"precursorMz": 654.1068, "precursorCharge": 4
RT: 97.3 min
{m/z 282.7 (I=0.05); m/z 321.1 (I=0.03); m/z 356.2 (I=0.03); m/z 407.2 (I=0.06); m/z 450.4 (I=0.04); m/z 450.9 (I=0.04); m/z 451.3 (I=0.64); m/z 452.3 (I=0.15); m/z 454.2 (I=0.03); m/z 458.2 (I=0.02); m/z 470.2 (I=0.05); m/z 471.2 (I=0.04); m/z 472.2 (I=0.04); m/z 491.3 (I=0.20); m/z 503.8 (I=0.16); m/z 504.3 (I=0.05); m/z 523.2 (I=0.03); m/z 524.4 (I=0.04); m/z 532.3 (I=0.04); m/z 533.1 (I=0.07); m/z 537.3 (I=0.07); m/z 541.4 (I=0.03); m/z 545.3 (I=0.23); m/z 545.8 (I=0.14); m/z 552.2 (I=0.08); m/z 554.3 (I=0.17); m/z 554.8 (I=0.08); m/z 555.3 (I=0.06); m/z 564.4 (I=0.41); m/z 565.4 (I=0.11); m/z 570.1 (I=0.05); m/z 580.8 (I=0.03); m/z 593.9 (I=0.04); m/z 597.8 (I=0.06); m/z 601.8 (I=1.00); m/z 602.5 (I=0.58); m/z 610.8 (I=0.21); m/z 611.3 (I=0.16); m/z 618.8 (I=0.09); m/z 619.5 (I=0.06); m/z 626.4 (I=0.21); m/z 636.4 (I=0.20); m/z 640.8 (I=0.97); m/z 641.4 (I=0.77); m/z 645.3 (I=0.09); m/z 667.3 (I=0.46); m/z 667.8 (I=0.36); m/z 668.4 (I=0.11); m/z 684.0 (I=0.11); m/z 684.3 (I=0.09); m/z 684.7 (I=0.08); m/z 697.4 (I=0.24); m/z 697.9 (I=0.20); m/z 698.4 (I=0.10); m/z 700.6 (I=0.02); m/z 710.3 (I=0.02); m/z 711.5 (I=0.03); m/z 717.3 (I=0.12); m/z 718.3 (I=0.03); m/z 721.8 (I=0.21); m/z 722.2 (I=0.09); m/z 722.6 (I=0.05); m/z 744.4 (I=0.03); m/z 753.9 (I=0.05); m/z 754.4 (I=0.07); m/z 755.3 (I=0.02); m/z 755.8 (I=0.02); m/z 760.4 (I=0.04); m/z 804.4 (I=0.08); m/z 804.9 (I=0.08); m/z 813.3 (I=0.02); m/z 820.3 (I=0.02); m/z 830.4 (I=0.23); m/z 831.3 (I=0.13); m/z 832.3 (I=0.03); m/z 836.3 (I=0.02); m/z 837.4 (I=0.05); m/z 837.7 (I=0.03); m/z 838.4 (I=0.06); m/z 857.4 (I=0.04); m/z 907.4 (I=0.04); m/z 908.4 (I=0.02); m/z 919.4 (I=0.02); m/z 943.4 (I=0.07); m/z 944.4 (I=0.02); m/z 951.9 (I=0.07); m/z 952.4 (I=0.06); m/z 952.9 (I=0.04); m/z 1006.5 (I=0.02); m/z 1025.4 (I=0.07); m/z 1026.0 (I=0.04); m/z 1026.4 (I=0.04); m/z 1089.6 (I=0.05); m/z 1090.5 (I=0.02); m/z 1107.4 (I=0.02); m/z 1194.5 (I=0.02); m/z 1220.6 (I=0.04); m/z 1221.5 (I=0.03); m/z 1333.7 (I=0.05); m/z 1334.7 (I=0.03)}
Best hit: (tmtpro)-GPDGEFVTLLPDGGGDAFLK(tmtpro)
Estimated confidence: strong, 90%
PTMs: a TMTpro tag on the N-terminus and a TMTpro tag on K20
Elemental formula: C107[13C]14H187N23[15N]4O36
Mass error: -0.1 ppm
Share of listed intensity explained: 32%
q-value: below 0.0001
Protein match: Glyoxalase PtlL in pentalenolactone biosynthesis (KY5_7427, A0A291QLX5)
Location: 36-55
Neutral mass: 2612.398 Da
Identified fragments: y1 = 451.3, y2 = 564.4, y3 = 711.5, y10 2+ = 640.8, y11 2+ = 697.4, y12 2+ = 753.9, y13 2+ = 804.9, b5 = 760.4, b7 = 1006.5, b7 2+ = 503.8, b9 = 1220.6, b10 = 1333.7, b10 2+ = 667.3, b14 2+ = 830.4, b8-H2O = 1089.6, y1 13C = 452.3, y2 13C = 565.4, b8-H2O 13C = 1090.5, b9 13C = 1221.5, b10 13C = 1334.7

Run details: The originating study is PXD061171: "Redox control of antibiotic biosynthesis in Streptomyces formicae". The sample analysed here came from Streptomyces formicae. Conditions of this sample: material: whole-cell biomass; medium: SFM agar; time: 5 days growth. The digest was prepared with trypsin. Instrument and fragmentation method: Orbitrap Eclipse, CID. Low-resolution MS/MS; allow 0.5 m/z on fragment masses.